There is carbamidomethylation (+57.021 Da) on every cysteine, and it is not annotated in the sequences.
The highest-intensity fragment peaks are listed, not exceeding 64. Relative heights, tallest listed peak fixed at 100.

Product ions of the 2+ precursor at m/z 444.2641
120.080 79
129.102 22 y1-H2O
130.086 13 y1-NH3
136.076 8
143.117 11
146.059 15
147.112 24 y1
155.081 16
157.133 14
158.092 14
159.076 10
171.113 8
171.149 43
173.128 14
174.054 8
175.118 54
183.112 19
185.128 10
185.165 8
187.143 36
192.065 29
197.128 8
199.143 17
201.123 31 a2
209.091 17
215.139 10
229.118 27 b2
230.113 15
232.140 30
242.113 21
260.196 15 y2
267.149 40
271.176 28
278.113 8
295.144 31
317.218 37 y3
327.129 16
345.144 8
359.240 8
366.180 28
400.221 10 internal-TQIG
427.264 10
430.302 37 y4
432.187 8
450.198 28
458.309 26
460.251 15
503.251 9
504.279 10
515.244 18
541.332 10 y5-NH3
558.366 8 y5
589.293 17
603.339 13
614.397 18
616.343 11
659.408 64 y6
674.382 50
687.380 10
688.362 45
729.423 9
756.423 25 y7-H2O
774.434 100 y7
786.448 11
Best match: IDTQIGIK (near certain)
Mods: none | Error: +1.4 ppm | Bonds covered: 7 of 7 | From protein: Enoyl-CoA hydratase EchA19 (echA19, O53561) | Position in protein: 234-241 | Taxon: Mycobacterium tuberculosis | Measured neutral mass: 886.514 Da

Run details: The sample material stems from Mycobacterium tuberculosis H37Rv. Proteins were cut into peptides with trypsin. The measurements were made on Orbitrap Eclipse.